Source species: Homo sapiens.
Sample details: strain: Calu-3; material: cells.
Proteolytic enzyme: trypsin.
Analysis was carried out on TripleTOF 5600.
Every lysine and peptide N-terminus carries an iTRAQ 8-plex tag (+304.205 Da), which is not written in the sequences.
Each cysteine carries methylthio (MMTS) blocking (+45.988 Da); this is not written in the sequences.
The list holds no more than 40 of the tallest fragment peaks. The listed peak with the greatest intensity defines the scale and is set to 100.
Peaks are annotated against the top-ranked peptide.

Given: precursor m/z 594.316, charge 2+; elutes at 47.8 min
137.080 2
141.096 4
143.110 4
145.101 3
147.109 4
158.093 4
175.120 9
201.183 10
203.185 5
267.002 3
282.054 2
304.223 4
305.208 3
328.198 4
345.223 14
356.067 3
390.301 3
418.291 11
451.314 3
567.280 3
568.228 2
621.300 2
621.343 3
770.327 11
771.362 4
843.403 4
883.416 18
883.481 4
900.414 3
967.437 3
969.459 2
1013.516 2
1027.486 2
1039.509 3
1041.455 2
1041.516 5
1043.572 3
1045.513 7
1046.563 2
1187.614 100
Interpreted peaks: y1-NH3 158.093, y1 175.120, y3-NH3 328.198, y3 345.223, a1 390.301, b1 418.291, y5 621.343, y6 770.327, b4 843.403, b5 900.414, b6 1013.516, precursor 1187.614
Candidates: {"LCFEGLR": "highly likely, 95%"}
PTMs: only the fixed ones
Calculated monoisotopic mass: 1186.6145 Da
Matched intensity: 60%
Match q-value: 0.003
Taxon: Homo sapiens
Neutral mass: 1186.617 Da
Order taken from the database: F3-E4